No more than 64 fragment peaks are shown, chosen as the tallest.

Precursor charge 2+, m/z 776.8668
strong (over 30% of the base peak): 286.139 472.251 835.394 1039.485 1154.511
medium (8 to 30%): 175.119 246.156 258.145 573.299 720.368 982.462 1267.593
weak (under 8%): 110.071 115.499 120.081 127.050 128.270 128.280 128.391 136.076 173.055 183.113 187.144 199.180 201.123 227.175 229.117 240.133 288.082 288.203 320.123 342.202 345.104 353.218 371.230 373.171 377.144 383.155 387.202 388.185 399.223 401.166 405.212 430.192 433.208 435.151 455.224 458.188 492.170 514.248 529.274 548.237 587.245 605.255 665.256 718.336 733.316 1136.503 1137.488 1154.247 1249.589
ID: GDIIN(deam)GFDFTPEAR, probability 99%
Precursor error: -1.0 ppm; Explained intensity: 87%; Cleavages seen: 11 of 13; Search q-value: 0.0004; From protein: Phospho-2-dehydro-3-deoxyheptonate aldolase (Pden_3934, A1B906); Location: 155-168
Fragment matches: 120.081 (immonium F); 173.055 (b2); 175.119 (y1); 199.180 (int(II-CO)); 201.123 (int(DI-CO)); 227.175 (int(II)); 229.117 (int(DI)); 246.156 (y2); 258.145 (a3); 286.139 (b3); 320.123 (int(N(deam)GF)); 342.202 (int(DII)); 371.230 (a4); 399.223 (b4); 433.208 (int(IN(deam)GF)); 435.151 (int(N(deam)GFD)); 455.224 (y4-NH3); 472.251 (y4); 514.248 (b5); 573.299 (y5); 718.336 (b7); 720.368 (y6); 835.394 (y7); 982.462 (y8); 1039.485 (y9); 1136.503 (y10-H2O); 1137.488 (y10-NH3); 1154.511 (y10); 1249.589 (y11-H2O); 1267.593 (y11)

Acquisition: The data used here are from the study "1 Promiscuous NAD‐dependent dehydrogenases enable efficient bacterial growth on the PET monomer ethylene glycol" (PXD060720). Taxon: Paracoccus denitrificans SD1. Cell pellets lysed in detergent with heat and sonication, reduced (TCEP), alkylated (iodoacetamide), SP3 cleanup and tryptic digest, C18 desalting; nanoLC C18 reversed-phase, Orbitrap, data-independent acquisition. The sample: material: cells. Proteins were subjected to digestion with trypsin. MS/MS on Orbitrap Exploris 480, fragmentation by HCD.